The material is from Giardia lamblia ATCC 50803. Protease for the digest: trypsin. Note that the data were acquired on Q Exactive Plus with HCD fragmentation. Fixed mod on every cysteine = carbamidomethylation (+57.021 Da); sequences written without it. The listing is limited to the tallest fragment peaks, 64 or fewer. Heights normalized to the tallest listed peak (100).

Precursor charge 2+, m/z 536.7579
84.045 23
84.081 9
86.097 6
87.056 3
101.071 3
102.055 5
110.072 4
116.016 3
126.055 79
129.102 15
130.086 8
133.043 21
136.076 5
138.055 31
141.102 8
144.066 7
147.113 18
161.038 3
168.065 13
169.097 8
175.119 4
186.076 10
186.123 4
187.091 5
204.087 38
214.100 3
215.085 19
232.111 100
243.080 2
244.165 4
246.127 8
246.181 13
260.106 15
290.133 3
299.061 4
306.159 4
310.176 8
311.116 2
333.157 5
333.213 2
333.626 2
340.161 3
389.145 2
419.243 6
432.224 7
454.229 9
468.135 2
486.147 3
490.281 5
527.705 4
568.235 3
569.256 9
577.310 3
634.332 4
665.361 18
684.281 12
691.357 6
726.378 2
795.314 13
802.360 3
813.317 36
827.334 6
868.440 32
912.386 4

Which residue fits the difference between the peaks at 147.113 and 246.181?
The step is 99.068; valine (V) has residue mass 99.068 and matches it.

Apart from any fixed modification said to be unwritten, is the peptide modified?
No, there is none to report.

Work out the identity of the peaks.
147.113 = y1 +K; 246.181 = y2 +V; 726.378 = y6; 260.106 = b2 +CV; 827.334 = b7; 129.102 = y1-H2O; 130.086 = y1-NH3; 133.043 = a1; 232.111 = a2; 84.081 = immonium K-NH3; 86.097 = immonium L/I; 110.072 = immonium H

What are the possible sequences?
CVSHLDDVK
Chance of being right: 99%
Other contenders: none found

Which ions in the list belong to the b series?
b2 and b7.

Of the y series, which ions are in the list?
y1, y2 and y6.